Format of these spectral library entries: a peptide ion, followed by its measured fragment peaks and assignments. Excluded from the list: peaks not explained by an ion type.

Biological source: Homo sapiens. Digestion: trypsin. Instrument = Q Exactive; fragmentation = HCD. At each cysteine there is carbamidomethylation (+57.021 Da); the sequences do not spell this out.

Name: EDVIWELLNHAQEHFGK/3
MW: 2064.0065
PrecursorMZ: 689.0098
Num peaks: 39
102.056 11 a1
110.072 63 imm H
120.081 16 imm F
129.102 20 y1-H2O
130.087 9 y1-NH3
147.113 12 y1
159.092 48 imm W
186.122 4 y2-H2O
187.108 8 y2-NH3
204.135 26 y2
209.104 4 HA internal
215.139 11 EL-CO internal
217.082 16 a2
227.066 50 b2-H2O
243.135 10 EL internal
245.077 100 b2
252.109 7 NH internal
272.176 11 IW-CO internal
285.136 11 HF internal
288.135 10 WE-CO internal
300.172 15 IW internal
316.127 44 WE internal
326.135 13 b3-H2O
344.145 34 b3
351.202 36 y3
429.213 23 IWE internal
466.204 11 HAQE internal
477.232 7 y8 2+
488.263 20 y4
647.336 7 y11 2+
647.840 8 y11 2+ isotope
711.862 6 y12 2+
745.357 4 y6
796.384 4 y13-NH3 2+
804.900 10 y13 2+
816.399 25 y7
953.462 13 y8
1067.490 14 y9
1180.579 4 y10
Reliability: 99%

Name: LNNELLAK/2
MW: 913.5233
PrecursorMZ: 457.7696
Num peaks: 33
102.056 11 imm E
129.103 92 y1-H2O
130.086 68 y1-NH3
147.113 100 y1
185.129 6 LA internal
199.181 10 LL-CO internal
200.140 24 a2
201.124 5 y2-NH3
211.108 39 b2-NH3
215.139 9 EL-CO internal
216.099 21 NE-CO internal
218.150 78 y2
227.176 13 LL internal
228.135 48 b2
229.093 39 NN internal
243.135 12 EL internal
244.093 53 NE internal
325.151 11 b3-NH3
331.235 55 y3
338.208 5 ELL-H2O internal
356.219 5 ELL internal
357.177 60 NEL internal
358.137 54 NNE internal
444.319 26 y4
454.192 31 b4-NH3
470.261 11 NELL internal
471.220 23 b4
567.280 5 b5-NH3
573.359 14 y5
584.308 6 b5
687.404 44 y6
784.424 27 y7-NH3
801.443 42 y7
Reliability: 99%